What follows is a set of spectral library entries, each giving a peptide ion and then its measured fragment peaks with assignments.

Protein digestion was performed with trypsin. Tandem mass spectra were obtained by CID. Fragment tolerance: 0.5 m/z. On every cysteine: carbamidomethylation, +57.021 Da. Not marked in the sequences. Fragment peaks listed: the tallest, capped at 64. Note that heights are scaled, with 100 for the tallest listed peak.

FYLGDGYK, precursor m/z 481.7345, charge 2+
mz = 187.14; ab = 3
mz = 276.04; ab = 7
mz = 277.06; ab = 3
mz = 283.02; ab = 57; ion = a2
mz = 284.02; ab = 10
mz = 311.09; ab = 44; ion = b2
mz = 312.05; ab = 9
mz = 312.99; ab = 2
mz = 367.05; ab = 3; ion = y3
mz = 379.15; ab = 2
mz = 382.17; ab = 4
mz = 388.99; ab = 3
mz = 390.03; ab = 3
mz = 424.04; ab = 7; ion = b3
mz = 425.07; ab = 4
mz = 442.47; ab = 2
mz = 446.41; ab = 3
mz = 450.53; ab = 2
mz = 454.76; ab = 5
mz = 459.73; ab = 4
mz = 462.00; ab = 2
mz = 463.09; ab = 3; ion = b4-H2O
mz = 463.87; ab = 4
mz = 465.05; ab = 4; ion = y4-NH3
mz = 466.34; ab = 3
mz = 469.16; ab = 3
mz = 470.36; ab = 5
mz = 471.39; ab = 3
mz = 472.73; ab = 13; ion = precursor-H2O++
mz = 473.62; ab = 4
mz = 475.54; ab = 9
mz = 476.49; ab = 2
mz = 491.01; ab = 4
mz = 491.75; ab = 4
mz = 523.13; ab = 2
mz = 526.82; ab = 2
mz = 539.05; ab = 27; ion = y5
mz = 540.16; ab = 10; ion = y5 isotope
mz = 541.30; ab = 3
mz = 564.85; ab = 8
mz = 565.65; ab = 2
mz = 572.03; ab = 2
mz = 573.15; ab = 4
mz = 579.16; ab = 2
mz = 595.87; ab = 2
mz = 613.20; ab = 2
mz = 620.19; ab = 4
mz = 621.17; ab = 2
mz = 629.22; ab = 16
mz = 630.09; ab = 8
mz = 634.23; ab = 2; ion = y6-H2O
mz = 637.09; ab = 2
mz = 640.80; ab = 5
mz = 652.14; ab = 100; ion = y6
mz = 653.10; ab = 35
mz = 654.10; ab = 8
mz = 654.95; ab = 2
mz = 685.20; ab = 4
mz = 686.14; ab = 9
mz = 687.12; ab = 3
mz = 702.09; ab = 2
mz = 764.09; ab = 3
mz = 815.14; ab = 4; ion = y7
mz = 816.14; ab = 3
Match confidence: 99%